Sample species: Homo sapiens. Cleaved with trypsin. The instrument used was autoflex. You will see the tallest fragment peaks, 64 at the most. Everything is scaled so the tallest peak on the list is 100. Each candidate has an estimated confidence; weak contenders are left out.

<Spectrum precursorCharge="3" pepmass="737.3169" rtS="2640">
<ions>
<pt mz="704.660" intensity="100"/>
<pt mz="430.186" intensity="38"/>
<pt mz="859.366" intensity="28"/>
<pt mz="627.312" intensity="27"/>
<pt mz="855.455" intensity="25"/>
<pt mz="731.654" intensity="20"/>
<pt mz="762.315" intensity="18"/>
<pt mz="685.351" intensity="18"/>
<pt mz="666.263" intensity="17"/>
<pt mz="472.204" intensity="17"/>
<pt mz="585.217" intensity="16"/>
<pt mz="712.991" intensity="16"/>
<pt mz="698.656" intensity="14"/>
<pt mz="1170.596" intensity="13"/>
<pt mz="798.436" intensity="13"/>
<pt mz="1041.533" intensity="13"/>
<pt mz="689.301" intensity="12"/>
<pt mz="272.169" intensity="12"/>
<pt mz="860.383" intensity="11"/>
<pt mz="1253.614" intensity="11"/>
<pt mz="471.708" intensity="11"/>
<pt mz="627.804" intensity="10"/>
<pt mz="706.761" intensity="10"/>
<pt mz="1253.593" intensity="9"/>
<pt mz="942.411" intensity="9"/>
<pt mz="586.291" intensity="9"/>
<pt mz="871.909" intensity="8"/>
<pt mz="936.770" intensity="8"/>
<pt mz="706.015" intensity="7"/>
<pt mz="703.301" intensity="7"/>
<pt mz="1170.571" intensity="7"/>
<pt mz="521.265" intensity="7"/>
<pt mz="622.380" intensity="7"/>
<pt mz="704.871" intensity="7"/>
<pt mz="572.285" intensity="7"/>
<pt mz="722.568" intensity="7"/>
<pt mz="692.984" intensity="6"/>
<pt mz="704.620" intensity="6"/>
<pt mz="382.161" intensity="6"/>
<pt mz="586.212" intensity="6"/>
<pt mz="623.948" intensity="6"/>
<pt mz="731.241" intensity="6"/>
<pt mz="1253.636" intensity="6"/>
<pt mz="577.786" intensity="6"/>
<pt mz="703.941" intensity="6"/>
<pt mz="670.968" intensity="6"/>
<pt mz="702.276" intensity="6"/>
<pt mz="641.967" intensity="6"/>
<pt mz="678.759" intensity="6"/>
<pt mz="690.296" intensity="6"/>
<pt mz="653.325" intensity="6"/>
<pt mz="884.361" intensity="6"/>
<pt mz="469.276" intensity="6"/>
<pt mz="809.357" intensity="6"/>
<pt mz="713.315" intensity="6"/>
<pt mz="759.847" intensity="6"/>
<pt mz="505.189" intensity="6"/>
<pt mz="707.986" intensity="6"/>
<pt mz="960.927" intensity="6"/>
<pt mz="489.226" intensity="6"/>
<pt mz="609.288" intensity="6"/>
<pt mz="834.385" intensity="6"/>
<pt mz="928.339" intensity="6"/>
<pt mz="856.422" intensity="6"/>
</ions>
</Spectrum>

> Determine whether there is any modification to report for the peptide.
Yes. Mods: phosphorylation on T12 and phosphorylation on S17.

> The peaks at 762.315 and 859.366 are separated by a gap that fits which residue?
Spacing 97.051 -> proline (P), residue mass 97.053.

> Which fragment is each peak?
y2 272.17, y7^2 430.19, b5 469.28, y8-H3PO4^2 471.71, b10^2 521.27, y9^2 585.22, b12-H3PO4^2 627.31, b7 685.35, parent-H3PO4^3 704.66, y11^2 706.76, parent-NH3^3 731.65, y6 762.32, b8 798.44, b9 855.46, y7 859.37, y8-H3PO4 942.41, b10 1041.53, b11 1170.57, b12-H3PO4 1253.61

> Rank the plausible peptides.
KGSPVSEIGWET[Phospho]PPPES[Phospho]PR (0.99)

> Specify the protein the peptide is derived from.
Beta-1-syntrophin (SNTB1, Q13884), residues 203 to 221.

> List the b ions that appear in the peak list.
b5, b7, b8, b9, b10 and b11.